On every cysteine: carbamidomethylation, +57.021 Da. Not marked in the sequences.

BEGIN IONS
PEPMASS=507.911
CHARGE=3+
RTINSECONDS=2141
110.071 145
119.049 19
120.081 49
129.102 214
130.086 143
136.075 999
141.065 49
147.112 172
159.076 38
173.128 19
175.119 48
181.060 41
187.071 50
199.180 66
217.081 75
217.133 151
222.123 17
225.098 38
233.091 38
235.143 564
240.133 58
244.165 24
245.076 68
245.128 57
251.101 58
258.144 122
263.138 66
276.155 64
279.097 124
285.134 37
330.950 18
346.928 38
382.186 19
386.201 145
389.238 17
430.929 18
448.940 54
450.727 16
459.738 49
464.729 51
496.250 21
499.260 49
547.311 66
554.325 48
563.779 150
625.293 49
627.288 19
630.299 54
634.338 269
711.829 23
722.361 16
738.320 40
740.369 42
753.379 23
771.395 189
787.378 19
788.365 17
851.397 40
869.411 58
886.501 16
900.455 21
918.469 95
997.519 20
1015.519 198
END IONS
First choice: VYDQ(+0.98)PFHSSALEK
Chance of being right: 0.99
Mods: deamidation on Q4 | Matched intensity: 81% | Bonds covered: 10 of 12 | From protein: CST complex subunit STN1 (STN1, Q9H668) | Residues: 177-189 | Organism: Homo sapiens | Stretches of unproven order: D3-Q4, S9-A10
Assignments:
| m/z | ion |
|---|---|
| 136.08 | Imm-Y |
| 235.14 | a2+ |
| 634.34 | y6+ |
| 129.10 | y1-H2O+ |
| 1015.52 | y9+ |
| 771.40 | y7+ |
| 147.11 | y1+ |
| 563.78 | y10-H2O++ |
| 110.07 | Imm-H |
| 386.20 | y7++ |
| 130.09 | y1-NH3+ |
| 279.10 | internal YD |
| 258.14 | y2-H2O+ |
| 918.47 | y8+ |
| 217.08 | internal DQ(+0.98)-CO |
| 245.08 | internal DQ(+0.98) |
| 547.31 | y5+ |
| 263.14 | b2+ |
| 276.16 | y2+ |
| 251.10 | internal YD-CO |
| 245.13 | b2-H2O+ |
| 630.30 | y11++ |
| 499.26 | y9-H2O++ |
| 459.74 | y8++ |
| 141.07 | internal SA-H2O |
| 120.08 | Imm-F |
| 159.08 | internal SA |
| 225.10 | internal HS |
| 285.13 | internal FH |
| 753.38 | y7-H2O+ |
| 711.83 | y12++ |
| 900.46 | y8-H2O+ |
| 997.52 | y9-H2O+ |
| 627.29 | internal PFHSSA |
| 382.19 | internal PFH |
| 389.24 | y3+ |
| 450.73 | y8-H2O++ |

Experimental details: Organism(s): Homo sapiens. The enzyme used for digestion was trypsin. Fragmented by HCD.